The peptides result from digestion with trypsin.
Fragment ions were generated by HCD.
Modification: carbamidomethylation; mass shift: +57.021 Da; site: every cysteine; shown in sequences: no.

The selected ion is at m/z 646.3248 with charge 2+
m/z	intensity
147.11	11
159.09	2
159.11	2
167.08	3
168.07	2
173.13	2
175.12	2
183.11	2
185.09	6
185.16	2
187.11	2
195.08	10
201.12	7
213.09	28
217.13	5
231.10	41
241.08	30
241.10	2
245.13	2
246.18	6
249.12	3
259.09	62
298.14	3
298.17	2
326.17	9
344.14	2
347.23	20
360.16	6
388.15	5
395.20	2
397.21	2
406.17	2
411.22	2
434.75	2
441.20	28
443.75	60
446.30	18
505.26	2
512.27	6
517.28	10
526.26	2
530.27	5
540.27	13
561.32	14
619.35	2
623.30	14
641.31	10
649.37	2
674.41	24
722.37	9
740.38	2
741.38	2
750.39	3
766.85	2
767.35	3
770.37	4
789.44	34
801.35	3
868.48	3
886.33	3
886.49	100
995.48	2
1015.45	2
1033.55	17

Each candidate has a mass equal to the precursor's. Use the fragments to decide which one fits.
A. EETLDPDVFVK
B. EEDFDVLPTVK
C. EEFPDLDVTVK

EEFPDLDVTVK (C). b and y ions matched in the spectrum: 5 for A, 6 for B and 12 for C.

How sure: very high
Peak annotations: 147.11 y(1), 173.13 internal VT-CO, 183.11 internal VT-H2O, 185.09 internal PD-CO, 201.12 internal VT, 213.09 internal PD, 217.13 internal FP-CO, 231.10 a(2), 241.08 b(2)-H2O, 245.13 internal FP, 246.18 y(2), 259.09 b(2), 326.17 internal PDL, 344.14 internal DLD, 347.23 y(3), 360.16 internal FPD, 388.15 b(3)-H2O, 434.75 y(8)-H2O 2+, 441.20 internal PDLD, 443.75 y(8) 2+, 446.30 y(4), 517.28 y(9) 2+, 540.27 internal PDLDV, 561.32 y(5), 641.31 internal PDLDVT, 674.41 y(6), 789.44 y(7), 868.48 y(8)-H2O, 886.49 y(8), 1033.55 y(9)